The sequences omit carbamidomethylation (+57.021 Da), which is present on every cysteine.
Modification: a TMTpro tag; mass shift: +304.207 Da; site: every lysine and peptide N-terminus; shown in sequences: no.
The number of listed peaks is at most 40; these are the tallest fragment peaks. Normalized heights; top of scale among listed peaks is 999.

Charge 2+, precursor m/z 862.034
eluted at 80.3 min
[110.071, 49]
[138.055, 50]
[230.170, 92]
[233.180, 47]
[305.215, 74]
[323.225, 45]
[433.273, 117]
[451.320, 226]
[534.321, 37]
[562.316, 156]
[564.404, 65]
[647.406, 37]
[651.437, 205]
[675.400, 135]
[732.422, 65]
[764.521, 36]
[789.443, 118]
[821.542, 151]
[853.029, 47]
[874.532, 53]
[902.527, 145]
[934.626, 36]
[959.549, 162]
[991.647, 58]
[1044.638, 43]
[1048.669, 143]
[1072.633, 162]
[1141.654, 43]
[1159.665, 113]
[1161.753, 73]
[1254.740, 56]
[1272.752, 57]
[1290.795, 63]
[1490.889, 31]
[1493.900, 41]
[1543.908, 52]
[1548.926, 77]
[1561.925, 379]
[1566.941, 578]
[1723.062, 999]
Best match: QELGGLGISIK, probability 0.99
PTMs: only the fixed ones
Explained intensity: 72%
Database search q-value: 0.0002
From protein: Beta-1-syntrophin (Sntb1, A6HRH8)
Organism: Rattus norvegicus
Residues the ladder does not order: none
Fragment matches:
[110.071, 49] <none>
[138.055, 50] <none>
[230.170, 92] <none>
[233.180, 47] <none>
[305.215, 74] <whole tag>
[323.225, 45] <none>
[433.273, 117] <b1>
[451.320, 226] <y1>
[534.321, 37] <a2>
[562.316, 156] <b2>
[564.404, 65] <y2>
[647.406, 37] <a3>
[651.437, 205] <y3>
[675.400, 135] <b3>
[732.422, 65] <b4>
[764.521, 36] <y4>
[789.443, 118] <b5>
[821.542, 151] <y5>
[853.029, 47] <precursor-H2O²⁺>
[874.532, 53] <a6>
[902.527, 145] <b6>
[934.626, 36] <y6>
[959.549, 162] <b7>
[991.647, 58] <y7>
[1044.638, 43] <a8>
[1048.669, 143] <y8>
[1072.633, 162] <b8>
[1141.654, 43] <b9-H2O>
[1159.665, 113] <b9>
[1161.753, 73] <y9>
[1254.740, 56] <b10-H2O>
[1272.752, 57] <b10>
[1290.795, 63] <y10>
[1490.889, 31] <none>
[1493.900, 41] <none>
[1543.908, 52] <none>
[1548.926, 77] <none>
[1561.925, 379] <none>
[1566.941, 578] <none>
[1723.062, 999] <precursor>

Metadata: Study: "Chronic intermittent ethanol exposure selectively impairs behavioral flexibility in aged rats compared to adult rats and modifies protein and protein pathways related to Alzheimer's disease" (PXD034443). In terms of species, the sample is from Rattus norvegicus. Sample conditions: material: hippocampus; time: young adult (8 weeks old at start); tmt mix: ethanol gavage and water gavage rats; fraction: 10. enzyme=trypsin. MS used: Q Exactive HF.